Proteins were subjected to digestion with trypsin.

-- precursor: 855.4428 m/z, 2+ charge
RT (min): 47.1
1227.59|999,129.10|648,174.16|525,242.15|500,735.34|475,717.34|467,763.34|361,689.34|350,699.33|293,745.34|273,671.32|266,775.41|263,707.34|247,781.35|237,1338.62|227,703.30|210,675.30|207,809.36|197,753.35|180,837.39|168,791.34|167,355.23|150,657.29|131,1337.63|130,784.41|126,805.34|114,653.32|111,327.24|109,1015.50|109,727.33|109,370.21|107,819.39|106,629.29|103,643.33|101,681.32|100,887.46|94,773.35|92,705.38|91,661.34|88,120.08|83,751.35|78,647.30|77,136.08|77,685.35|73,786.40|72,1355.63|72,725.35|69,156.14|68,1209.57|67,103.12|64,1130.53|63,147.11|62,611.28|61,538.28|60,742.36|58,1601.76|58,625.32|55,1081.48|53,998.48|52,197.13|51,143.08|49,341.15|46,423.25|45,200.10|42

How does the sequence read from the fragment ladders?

Precursor m/z 855.4428, charge 2+, neutral mass 1708.871 Da.

y ions: C-terminus first, starting mass water plus a proton (19.018):
y1 147.11: +128.09 = K
y3 423.25: +276.14 = a gap, perhaps L/I + Y
y4 538.28: +115.03 = D
y5 685.35: +147.07 = F
y6 786.40: +101.05 = T
y7 887.46: +101.06 = T
y8 1015.50: +128.04 = Q
y9 1130.53: +115.03 = D
y10 1227.59: +97.06 = P
y11 1355.63: +128.04 = Q
Mass difference, last y ion to MH+: 354.25 = a gap that this step does not resolve

The b-ion series, read from the N-terminus, with a start of 1.007 (one proton):
b? 242.15: +241.14 = a gap, perhaps L/I + Q
b? 355.23: +113.08 = L/I

Combined: [241.14]LQPDQTTFD[276.14]K. These steps give only the mass of each gap. Mass does not tell L from I, so L stands for either.

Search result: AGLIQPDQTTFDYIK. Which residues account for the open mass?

241.14 Da is AGL, whose residues add up to 241.143.
276.14 Da is YI, whose residues add up to 276.147.
The peptide's calculated mass is 1708.867 Da.

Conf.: high, 99%
Interpreted peaks:
| m/z | ion |
|---|---|
| 120.08 | immonium F |
| 129.10 | y(1)-H2O |
| 136.08 | immonium Y |
| 147.11 | y(1) |
| 242.15 | b(3) |
| 355.23 | b(4) |
| 423.25 | y(3) |
| 538.28 | y(4) |
| 685.35 | y(5) |
| 786.40 | y(6) |
| 887.46 | y(7) |
| 998.48 | y(8)-NH3 |
| 1015.50 | y(8) |
| 1130.53 | y(9) |
| 1209.57 | y(10)-H2O |
| 1227.59 | y(10) |
| 1337.63 | y(11)-H2O |
| 1338.62 | y(11)-NH3 |
| 1355.63 | y(11) |